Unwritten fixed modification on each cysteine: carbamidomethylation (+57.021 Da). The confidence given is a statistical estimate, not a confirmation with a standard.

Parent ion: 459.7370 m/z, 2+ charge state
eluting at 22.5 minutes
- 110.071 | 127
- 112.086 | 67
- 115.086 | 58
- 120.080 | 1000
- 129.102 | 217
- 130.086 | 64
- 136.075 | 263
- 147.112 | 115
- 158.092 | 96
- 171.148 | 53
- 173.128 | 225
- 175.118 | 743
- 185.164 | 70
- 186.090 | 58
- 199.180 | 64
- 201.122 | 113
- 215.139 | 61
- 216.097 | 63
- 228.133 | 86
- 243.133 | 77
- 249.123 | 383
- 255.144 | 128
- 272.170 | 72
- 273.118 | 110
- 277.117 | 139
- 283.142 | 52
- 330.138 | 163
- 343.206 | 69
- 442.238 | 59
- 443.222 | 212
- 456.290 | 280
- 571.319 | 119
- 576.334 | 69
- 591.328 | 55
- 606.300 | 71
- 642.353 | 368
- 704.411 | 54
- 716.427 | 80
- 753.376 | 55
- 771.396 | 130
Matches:
  FEADLAPR (near certain, 99%)
Chemical formula: C41H63N11O13
Calculated monoisotopic mass: 917.4607 Da
Mass error: -1.3 ppm
Share of listed intensity explained: 57%
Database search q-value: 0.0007
Neutral mass: 917.459 Da
Order not shown by the fragments: none
Marked peaks: imm R-NH3 at 112.09 | imm F at 120.08 | y1-NH3 at 158.09 | y1 at 175.12 | a2 at 249.12 | y2-NH3 at 255.14 | y2 at 272.17 | b2 at 277.12 | y3 at 343.21 | y4 at 456.29 | y5 at 571.32 | y6 at 642.35 | y7 at 771.40

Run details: Experimental condition: organism: human gut metagenome; material: feces (ex vivo cultured gut microbiota). Proteins were digested with trypsin. MS instrument: Orbitrap Exploris 480 | fragmentation: HCD.